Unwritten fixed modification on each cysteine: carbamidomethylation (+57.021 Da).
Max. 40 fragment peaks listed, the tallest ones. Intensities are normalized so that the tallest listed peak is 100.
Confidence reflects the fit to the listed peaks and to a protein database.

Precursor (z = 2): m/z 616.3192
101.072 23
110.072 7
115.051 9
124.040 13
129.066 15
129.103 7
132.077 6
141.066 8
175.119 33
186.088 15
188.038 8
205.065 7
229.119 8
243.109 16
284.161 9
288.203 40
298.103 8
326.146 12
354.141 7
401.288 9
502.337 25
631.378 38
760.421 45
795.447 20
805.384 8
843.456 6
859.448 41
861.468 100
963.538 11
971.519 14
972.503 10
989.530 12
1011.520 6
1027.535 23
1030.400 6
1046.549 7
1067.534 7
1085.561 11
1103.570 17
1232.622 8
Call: GAGGQTEETIIR
ID confidence: 0.99
Competing matches: none
PTMs: none
Formula: C50H86N16O20
Calculated mass: 1230.6204 Da
Share of listed intensity explained: 67%
Cleavages seen: 10 of 11
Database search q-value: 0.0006
Protein: Aminopeptidase (Tb11.02.1070, Q386F5)
Measured neutral mass: 1230.624 Da
Residues whose order the peaks leave open: G1-A2
Ion assignments: 101.072 (a2) | 115.051 (int. GG) | 129.066 (b2) | 175.119 (y1) | 186.088 (b3) | 243.109 (b4) | 288.203 (y2) | 354.141 (b5-NH3) | 401.288 (y3) | 502.337 (y4) | 631.378 (y5) | 760.421 (y6) | 843.456 (y7-H2O) | 861.468 (y7) | 971.519 (y8-H2O) | 972.503 (y8-NH3) | 989.530 (y8) | 1046.549 (y9) | 1085.561 (y10-H2O) | 1103.570 (y10)

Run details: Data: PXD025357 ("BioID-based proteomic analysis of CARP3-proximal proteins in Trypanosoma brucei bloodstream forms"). Sample species: Trypanosoma brucei. Sample details: material: cells; time: bloodstream form. Protein digestion was performed with trypsin. MS instrument: Q Exactive. Charge deconvolution was applied to those fragments whose charge was readable.